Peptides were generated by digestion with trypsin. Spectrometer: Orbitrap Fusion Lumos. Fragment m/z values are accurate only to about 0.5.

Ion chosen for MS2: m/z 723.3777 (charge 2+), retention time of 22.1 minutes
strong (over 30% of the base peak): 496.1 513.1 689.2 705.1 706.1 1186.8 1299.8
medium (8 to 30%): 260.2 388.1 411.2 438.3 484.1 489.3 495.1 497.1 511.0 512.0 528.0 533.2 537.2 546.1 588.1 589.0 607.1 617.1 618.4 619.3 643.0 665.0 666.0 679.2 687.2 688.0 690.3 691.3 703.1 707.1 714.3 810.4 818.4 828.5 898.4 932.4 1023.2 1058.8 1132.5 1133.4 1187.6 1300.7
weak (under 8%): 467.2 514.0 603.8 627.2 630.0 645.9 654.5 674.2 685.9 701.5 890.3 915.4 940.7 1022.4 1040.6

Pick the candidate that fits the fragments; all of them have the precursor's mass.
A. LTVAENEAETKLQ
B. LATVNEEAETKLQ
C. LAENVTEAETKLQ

Selected: A, LTVAENEAETKLQ. Matched b and y ions per candidate: 14 for A, 10 for B and 11 for C.

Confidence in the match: 0.99
Peak labels: 260.2 -> y2, 388.1 -> y3, 489.3 -> y4, 496.1 -> b5-H2O, 618.4 -> y5, 689.2 -> y6, 690.3 -> y6 M+1, 714.3 -> p-H2O++, 810.4 -> b8-H2O, 818.4 -> y7, 828.5 -> b8, 915.4 -> y8-NH3, 932.4 -> y8, 1040.6 -> b10-H2O, 1132.5 -> y10, 1186.8 -> b11, 1187.6 -> b11 M+1, 1299.8 -> b12, 1300.7 -> b12 M+1